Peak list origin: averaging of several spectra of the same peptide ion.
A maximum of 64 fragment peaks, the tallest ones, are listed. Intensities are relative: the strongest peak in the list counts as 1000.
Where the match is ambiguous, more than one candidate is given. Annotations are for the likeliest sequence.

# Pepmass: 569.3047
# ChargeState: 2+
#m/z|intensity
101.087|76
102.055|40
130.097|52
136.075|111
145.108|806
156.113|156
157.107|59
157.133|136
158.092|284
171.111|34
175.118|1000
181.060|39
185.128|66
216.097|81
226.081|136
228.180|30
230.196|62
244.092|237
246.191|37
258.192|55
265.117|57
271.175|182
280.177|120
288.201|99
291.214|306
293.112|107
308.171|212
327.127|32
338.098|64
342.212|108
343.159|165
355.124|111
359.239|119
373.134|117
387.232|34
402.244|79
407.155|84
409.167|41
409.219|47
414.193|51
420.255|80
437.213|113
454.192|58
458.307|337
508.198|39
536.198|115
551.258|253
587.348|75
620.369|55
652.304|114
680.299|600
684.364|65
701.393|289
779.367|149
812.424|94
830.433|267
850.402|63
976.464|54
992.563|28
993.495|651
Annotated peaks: 175.12 [y_1] | 288.20 [y_2] | 359.24 [y_3] | 458.31 [y_4] | 587.35 [y_5] | 701.39 [y_6] | 830.43 [y_7] | 308.17 [b_1] | 437.21 [b_2] | 551.26 [b_3] | 680.30 [b_4] | 779.37 [b_5] | 850.40 [b_6] | 157.11 [y_1-H2O] | 158.09 [y_1-NH3] | 271.18 [y_2-NH3] | 342.21 [y_3-NH3] | 684.36 [y_6-NH3] | 812.42 [y_7-H2O] | 280.18 [a_1] | 409.22 [a_2] | 652.30 [a_4] | 157.13 [internal AL-CO] | 171.11 [internal VA] | 185.13 [internal AL] | 216.10 [internal EN-CO] | 226.08 [internal EN-H2O] | 244.09 [internal EN] | 343.16 [internal NEV] | 355.12 [internal ENE-H2O] | 373.13 [internal ENE] | 414.19 [internal NEVA] | 102.06 [E immonium] | 136.08 [Y immonium] | 145.11 [intact tag]
Best candidate: (itraq4)-YENEVALR, very high, 99%
Share of listed intensity explained: 74%
Bonds covered: 7 of 7
Residues the ladder does not order: none

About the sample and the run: Origin (species): Arabidopsis thaliana. Precursors were fragmented using HCD.